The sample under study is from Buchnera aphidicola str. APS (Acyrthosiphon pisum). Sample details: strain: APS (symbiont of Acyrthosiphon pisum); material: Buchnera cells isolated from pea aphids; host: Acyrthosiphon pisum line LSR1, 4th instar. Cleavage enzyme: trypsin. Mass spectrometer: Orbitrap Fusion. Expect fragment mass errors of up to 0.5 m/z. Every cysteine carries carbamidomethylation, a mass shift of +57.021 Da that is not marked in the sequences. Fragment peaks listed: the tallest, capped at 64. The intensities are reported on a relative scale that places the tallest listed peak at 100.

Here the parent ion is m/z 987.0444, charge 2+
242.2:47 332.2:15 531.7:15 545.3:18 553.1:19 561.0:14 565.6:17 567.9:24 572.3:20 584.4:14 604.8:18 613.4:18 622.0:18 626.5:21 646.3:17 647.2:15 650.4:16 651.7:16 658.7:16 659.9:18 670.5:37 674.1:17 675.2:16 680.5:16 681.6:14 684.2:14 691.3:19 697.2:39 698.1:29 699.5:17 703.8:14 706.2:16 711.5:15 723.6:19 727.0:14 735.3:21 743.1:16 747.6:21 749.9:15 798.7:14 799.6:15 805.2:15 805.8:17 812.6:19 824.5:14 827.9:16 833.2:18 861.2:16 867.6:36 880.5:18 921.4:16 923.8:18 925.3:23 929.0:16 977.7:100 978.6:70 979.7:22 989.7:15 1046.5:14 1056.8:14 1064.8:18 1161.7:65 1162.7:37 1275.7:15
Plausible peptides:
- LQVSAGAANPSPPIGPALGQK (confidence 99%)
Molecular formula: C87H145N25O27; Calculated mass: 1972.0742 Da; Precursor error: +0.0 ppm; Share of listed intensity explained: 30%; Cleavages seen: 10 of 20; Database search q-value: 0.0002; Source protein: Large ribosomal subunit protein uL11 (rplK, P57150); Neutral mass: 1972.074 Da
Peaks accounted for: 977.7 y10+, 1161.7 y12+, 242.2 b2+, 1162.7 y12+ iso1, 670.5 y7+, 812.6 b9+, 613.4 y6+, 880.5 y9+, 1064.8 y11+, 674.1 y14++, 680.5 b8-H2O+, 1275.7 y13+, 332.2 y3+